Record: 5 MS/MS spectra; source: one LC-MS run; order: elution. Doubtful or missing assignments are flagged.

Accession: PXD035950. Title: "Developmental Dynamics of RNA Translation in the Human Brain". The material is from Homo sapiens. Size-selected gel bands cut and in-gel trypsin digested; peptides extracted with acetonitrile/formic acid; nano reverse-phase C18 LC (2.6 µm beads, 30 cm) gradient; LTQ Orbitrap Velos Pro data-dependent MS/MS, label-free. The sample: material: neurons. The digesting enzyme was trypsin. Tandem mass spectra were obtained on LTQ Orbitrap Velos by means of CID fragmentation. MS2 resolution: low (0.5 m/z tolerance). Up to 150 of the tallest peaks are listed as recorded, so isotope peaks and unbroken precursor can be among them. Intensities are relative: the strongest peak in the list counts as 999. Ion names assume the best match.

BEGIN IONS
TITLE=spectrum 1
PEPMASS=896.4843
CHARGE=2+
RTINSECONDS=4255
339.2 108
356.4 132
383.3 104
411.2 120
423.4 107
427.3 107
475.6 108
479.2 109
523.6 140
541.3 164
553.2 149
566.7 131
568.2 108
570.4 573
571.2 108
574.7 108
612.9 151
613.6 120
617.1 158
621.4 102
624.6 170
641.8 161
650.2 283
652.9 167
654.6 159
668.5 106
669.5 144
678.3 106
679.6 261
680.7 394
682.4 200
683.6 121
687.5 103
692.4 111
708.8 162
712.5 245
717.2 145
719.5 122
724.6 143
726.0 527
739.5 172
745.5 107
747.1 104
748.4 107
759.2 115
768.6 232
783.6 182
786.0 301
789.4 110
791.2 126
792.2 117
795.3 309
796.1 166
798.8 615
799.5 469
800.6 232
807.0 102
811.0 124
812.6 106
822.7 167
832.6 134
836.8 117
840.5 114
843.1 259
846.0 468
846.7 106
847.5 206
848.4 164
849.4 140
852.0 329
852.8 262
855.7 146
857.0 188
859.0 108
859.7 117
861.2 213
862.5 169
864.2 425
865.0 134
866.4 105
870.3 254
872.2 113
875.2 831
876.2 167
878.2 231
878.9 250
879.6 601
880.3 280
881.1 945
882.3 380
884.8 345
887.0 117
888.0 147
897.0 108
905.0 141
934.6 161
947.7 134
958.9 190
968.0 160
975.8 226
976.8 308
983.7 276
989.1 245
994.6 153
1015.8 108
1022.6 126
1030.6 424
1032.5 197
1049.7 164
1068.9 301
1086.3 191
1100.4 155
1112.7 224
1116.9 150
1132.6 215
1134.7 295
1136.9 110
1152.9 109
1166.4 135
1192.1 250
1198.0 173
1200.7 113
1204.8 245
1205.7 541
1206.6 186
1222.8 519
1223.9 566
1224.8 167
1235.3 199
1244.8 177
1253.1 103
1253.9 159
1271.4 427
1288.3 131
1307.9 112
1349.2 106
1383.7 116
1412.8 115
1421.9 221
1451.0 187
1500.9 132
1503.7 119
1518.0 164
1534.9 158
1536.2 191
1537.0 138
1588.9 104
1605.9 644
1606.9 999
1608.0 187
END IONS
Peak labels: 570.4 (y7+), 712.5 (y9+ +AA), 799.5 (y10+ +S), 1068.9 (y13+ +VAV), 1421.9 (y18+), 724.6 (b9+), 1222.8 (b15+), 1534.9 (b19+), 1605.9 (b20+ +A), 571.2 (y7+ isotope), 800.6 (y10+ isotope)
Sequence: LASVPAGGAVAVSAAPGSAAPA
Estimated confidence: 90%
Modifications: none | Protein's organism: Homo sapiens | Order taken from the database: L1-V4, P5-A9, V10-V12, P16-A19, P21-A22

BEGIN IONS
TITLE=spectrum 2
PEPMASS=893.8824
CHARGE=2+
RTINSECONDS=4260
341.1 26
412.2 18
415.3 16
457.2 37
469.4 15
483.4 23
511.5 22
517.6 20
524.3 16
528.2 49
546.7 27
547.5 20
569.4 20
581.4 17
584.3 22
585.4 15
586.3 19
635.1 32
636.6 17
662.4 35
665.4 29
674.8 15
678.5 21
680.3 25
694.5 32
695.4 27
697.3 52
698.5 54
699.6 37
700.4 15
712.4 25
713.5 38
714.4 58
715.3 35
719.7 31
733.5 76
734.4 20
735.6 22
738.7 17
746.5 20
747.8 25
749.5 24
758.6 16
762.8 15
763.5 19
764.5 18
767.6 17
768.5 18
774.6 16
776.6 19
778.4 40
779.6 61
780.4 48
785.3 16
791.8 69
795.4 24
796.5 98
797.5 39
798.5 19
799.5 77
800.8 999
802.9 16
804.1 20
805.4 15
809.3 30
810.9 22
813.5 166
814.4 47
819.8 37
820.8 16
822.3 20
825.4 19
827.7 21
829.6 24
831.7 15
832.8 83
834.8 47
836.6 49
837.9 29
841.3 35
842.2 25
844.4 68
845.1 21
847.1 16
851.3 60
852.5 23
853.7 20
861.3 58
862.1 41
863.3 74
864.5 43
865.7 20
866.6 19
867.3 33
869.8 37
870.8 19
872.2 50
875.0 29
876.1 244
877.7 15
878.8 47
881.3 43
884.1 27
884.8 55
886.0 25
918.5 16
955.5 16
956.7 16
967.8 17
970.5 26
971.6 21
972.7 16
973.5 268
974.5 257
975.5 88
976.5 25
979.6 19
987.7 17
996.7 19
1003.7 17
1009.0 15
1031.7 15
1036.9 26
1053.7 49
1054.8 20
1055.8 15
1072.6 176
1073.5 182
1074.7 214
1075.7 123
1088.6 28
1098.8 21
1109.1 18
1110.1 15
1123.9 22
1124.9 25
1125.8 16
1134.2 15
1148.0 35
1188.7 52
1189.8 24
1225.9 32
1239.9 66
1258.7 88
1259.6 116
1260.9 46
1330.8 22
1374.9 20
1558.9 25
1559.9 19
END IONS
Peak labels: 584.3 (y4+), 974.5 (y7+ +C(pam)TN(deam)), 1073.5 (y8+ +V), 1259.6 (y9+ +W), 457.2 (b4+), 714.4 (b6+ +AW), 813.5 (b7+ +V), 1088.6 (b9+ +C(pam)T), 697.3 (b6-NH3+), 796.5 (b7-NH3+), 970.5 (b8-NH3+), 715.3 (b6+ isotope), 797.5 (b7-NH3+ isotope), 814.4 (b7+ isotope), 975.5 (y7+ isotope)
Sequence: NINDAWVC(pam)TN(deam)DM(ox)FR
Estimated confidence: 55%
Not ruled out: NINDAWVC(pam)TNDM(ox)FR with an M+1 precursor (25%); N(deam)INDAWVC(pam)TNDM(ox)FR (5%)

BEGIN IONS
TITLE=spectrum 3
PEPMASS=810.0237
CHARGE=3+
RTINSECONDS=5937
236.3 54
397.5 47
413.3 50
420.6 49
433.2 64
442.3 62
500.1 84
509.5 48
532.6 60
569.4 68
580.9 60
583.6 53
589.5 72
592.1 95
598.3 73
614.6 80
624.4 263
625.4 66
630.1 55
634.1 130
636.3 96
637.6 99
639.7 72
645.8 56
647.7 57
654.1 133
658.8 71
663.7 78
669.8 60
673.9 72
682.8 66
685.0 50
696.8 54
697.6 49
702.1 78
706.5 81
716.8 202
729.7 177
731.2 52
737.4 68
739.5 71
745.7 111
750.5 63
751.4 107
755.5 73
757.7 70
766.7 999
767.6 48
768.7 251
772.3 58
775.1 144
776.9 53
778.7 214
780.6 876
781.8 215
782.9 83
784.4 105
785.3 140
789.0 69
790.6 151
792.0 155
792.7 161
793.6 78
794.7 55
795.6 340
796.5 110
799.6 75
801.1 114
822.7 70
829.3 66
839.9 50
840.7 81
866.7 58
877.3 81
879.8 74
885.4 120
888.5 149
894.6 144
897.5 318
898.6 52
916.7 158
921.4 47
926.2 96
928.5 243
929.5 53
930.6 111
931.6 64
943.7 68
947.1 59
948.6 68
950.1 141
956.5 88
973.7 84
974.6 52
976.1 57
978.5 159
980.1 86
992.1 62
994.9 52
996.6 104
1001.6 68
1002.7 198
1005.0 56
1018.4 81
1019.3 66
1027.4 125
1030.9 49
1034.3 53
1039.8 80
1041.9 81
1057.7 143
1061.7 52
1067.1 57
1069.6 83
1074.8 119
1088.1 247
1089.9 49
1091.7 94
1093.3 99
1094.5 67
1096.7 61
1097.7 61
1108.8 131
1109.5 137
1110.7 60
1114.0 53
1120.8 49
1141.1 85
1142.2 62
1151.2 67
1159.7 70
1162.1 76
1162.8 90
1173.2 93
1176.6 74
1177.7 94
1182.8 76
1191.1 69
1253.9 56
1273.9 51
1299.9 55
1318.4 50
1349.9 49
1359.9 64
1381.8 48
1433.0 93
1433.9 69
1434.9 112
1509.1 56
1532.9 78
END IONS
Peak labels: 654.1 (y6+), 897.5 (y8+ +GW), 996.6 (y9+ +V), 1176.6 (b9+), 624.4 (b10++ +A), 716.8 (b12++ +AN), 766.7 (b13++ +V), 1002.7 (b17++), 978.5 (y9-H2O+), 636.3 (y6-H2O+ or b5-NH3+), 898.6 (y8+ isotope)
Sequence: VYINYYDMNAANVGWNN(deam)STFA
Estimated confidence: 40%
Not ruled out: VYINYYDMNAANVGWN(deam)NSTFA (40%)

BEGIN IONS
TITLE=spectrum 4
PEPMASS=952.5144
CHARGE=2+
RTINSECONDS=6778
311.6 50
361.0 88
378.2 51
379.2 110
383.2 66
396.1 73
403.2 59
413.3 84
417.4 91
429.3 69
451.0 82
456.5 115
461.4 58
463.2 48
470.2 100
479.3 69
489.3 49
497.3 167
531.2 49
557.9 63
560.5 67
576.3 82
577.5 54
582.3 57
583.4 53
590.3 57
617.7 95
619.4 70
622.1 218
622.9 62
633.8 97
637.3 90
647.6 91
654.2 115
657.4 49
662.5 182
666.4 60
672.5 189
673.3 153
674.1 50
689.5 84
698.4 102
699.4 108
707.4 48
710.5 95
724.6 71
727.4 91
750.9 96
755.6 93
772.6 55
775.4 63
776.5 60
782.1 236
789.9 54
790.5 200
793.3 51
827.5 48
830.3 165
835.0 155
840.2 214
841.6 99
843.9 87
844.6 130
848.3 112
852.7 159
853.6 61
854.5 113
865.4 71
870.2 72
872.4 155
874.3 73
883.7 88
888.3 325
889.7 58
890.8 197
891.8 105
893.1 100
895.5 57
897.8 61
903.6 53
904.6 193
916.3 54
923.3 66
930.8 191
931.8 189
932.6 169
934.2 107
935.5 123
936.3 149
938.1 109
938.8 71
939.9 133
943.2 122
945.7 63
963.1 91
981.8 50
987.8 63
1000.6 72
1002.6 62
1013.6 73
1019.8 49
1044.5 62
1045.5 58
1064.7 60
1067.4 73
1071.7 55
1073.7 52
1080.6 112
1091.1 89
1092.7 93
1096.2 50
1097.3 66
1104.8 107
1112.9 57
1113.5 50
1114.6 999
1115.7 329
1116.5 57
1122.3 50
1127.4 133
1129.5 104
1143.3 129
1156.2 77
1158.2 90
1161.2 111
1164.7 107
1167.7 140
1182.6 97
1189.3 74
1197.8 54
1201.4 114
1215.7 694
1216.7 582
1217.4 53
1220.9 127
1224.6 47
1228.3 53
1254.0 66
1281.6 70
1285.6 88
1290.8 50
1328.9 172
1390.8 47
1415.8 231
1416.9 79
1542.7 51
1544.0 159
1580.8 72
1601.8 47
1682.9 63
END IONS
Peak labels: 662.5 (y6+), 775.4 (y7+ +I), 904.6 (y8+ +E), 1114.6 (y10+ +PI), 1215.7 (y11+ +T), 1328.9 (y12+ +I), 1415.8 (y13+ +S), 1544.0 (y14+ +Q), 489.3 (b5+), 576.3 (b6+ +S), 689.5 (b7+ +I), 790.5 (b8+ +T), 1601.8 (b15+), 1197.8 (y11-H2O+), 672.5 (b7-NH3+), 1682.9 (b16-H2O+), 461.4 (a5+), 1115.7 (y10+ isotope), 1216.7 (y11+ isotope), 1416.9 (y13+ isotope)
Sequence: GGVFQSITPIEIDMIVGK
Estimated confidence: 90%
Modifications: none | Protein's organism: Homo sapiens | Order taken from the database: G1-F4, P9-I10, D13-I15, V16-K18

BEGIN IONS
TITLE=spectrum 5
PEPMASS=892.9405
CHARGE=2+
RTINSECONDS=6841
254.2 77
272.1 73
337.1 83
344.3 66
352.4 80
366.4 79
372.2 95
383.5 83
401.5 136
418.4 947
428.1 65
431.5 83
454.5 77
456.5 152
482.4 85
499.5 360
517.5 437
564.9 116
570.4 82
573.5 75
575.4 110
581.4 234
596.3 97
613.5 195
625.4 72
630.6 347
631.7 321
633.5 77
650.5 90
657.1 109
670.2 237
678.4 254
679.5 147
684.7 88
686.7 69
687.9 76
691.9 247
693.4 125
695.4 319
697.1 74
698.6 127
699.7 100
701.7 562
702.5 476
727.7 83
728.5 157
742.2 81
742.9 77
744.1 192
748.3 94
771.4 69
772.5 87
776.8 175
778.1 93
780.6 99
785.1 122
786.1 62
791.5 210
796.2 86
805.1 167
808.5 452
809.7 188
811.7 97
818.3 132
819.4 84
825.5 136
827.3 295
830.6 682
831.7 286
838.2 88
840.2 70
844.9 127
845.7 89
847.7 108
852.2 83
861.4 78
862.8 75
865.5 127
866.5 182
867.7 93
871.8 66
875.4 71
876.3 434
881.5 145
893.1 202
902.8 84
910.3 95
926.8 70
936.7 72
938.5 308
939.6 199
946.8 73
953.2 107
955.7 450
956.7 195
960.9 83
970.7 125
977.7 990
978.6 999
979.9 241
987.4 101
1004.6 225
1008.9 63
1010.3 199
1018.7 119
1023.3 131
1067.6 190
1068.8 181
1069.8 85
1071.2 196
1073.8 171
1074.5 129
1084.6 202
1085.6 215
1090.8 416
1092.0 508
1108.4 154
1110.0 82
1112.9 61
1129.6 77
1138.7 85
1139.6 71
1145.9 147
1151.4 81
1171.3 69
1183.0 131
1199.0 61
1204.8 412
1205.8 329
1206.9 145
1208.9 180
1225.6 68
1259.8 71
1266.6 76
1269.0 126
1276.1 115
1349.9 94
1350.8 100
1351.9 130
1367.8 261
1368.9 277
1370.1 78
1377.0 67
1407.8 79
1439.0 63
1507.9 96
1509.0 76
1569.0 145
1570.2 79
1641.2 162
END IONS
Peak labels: 418.4 (y4+), 517.5 (y5+ +V), 630.6 (y6+ +L), 701.7 (y7+ +A), 830.6 (y8+ +E), 977.7 (y9+ +F), 1090.8 (y10+ +L), 1204.8 (y11+ +N), 778.1 (y14++ +KC(triox)A), 581.4 (b5+), 695.4 (b6+ +N), 808.5 (b7+ +L), 955.7 (b8+ +F), 1084.6 (b9+ +E), 1367.8 (b12+ +ALV), 344.3 (y3-NH3+), 499.5 (y5-H2O+), 613.5 (y6-NH3+), 1073.8 (y10-NH3+), 678.4 (b6-NH3+), 791.5 (b7-NH3+), 938.5 (b8-NH3+), 1350.8 (b12-NH3+), 1407.8 (b13-NH3+), 1507.9 (b14-H2O+), 679.5 (b6-NH3+ isotope), 831.7 (y8+ isotope), 939.6 (b8-NH3+ isotope), 956.7 (b8+ isotope), 1205.8 (y11+ isotope), 1368.9 (b12+ isotope), 1509.0 (b14-H2O+ isotope)
Sequence: DDKC(triox)ANLFEALVGTLK
Estimated confidence: 70%